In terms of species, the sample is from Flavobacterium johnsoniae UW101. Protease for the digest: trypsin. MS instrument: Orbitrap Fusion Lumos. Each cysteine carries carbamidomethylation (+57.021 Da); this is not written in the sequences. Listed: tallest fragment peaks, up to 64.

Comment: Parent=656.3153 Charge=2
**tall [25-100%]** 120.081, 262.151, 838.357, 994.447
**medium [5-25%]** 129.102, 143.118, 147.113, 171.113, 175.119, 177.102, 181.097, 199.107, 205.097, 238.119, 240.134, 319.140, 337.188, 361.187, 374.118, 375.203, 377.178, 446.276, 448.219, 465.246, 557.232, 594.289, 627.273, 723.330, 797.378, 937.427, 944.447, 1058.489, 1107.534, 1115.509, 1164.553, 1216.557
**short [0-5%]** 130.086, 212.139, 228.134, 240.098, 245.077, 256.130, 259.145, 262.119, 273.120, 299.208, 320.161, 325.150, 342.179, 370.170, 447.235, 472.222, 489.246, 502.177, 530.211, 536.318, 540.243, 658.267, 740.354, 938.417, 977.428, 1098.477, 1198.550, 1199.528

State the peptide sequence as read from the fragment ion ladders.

The 2+ precursor ion, m/z 656.3153, has neutral mass 1310.616 Da.

y-ion series, C-terminus onward, starting at 19.018 (water plus a proton):
y1 147.113: +128.095 = K
y2 337.188: +190.075 = W(+3.99)
y3 465.246: +128.058 = Q
y4 594.289: +129.043 = E
y5 723.330: +129.041 = E
y6 838.357: +115.027 = D
y7 937.427: +99.070 = V
y8 994.447: +57.020 = G
y9 1107.534: +113.087 = L/I
y10 1164.553: +57.019 = G
MH+ exceeds the last y ion by 147.07, corresponding to F

Here is the b series, read from the N-terminus and starting from a proton (1.007):
b2 205.097: +204.090 = a gap that fits F + G (order open)
b4 375.203: +170.106 = a gap that fits A + V, or G + L/I (order open)

Sequence matched: FGIGVDEEQW(kyn)K (theoretical mass 1310.614 Da). These steps cannot tell L from I.

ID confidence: 0.90
What each peak is: Imm-F = 120.081, y1-H2O = 129.102, y1-NH3 = 130.086, internal GI-CO = 143.118, y1 = 147.113, internal GI = 171.113, a2 = 177.102, b2 = 205.097, internal GIG = 228.134, internal DE = 245.077, internal QW(kyn) = 319.140, y2-NH3 = 320.161, y2 = 337.188, internal DEE = 374.118, b4 = 375.203, y3-H2O = 447.235, y3-NH3 = 448.219, y3 = 465.246, internal DEEQ = 502.177, y4 = 594.289, y5 = 723.330, y6 = 838.357, y7 = 937.427, y8-NH3 = 977.428, y8 = 994.447, y9 = 1107.534, y10 = 1164.553